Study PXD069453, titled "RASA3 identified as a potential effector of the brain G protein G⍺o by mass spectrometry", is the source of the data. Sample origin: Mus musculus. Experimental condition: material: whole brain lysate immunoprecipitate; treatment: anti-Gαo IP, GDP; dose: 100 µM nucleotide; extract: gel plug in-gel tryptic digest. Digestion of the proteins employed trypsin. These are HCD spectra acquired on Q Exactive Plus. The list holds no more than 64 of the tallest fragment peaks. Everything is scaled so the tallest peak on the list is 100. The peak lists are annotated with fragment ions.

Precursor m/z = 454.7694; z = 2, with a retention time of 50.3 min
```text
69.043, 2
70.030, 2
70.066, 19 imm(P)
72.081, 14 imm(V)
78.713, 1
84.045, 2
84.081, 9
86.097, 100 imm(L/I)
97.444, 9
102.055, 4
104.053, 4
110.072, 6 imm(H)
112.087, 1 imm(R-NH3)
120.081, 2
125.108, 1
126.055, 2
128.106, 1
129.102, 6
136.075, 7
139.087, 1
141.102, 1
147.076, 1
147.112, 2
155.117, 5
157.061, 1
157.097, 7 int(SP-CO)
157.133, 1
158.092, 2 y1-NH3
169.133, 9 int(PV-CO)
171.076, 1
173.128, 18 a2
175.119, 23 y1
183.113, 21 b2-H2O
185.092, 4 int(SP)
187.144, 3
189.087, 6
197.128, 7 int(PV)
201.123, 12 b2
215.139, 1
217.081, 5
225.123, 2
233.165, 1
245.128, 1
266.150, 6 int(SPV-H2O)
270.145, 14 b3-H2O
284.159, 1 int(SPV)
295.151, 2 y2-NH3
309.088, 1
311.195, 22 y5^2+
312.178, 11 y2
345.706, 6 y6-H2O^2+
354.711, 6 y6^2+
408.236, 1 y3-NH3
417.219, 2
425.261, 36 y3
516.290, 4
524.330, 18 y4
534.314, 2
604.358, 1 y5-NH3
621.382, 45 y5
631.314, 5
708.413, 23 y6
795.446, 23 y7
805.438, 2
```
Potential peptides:
1. LSSPVLHR [99%]
Mass error: +0.3 ppm
Matched intensity: 82%
Bonds covered: 7 of 7
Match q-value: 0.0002
Organism: Mus musculus
Neutral mass: 907.524 Da
Order taken from the database: none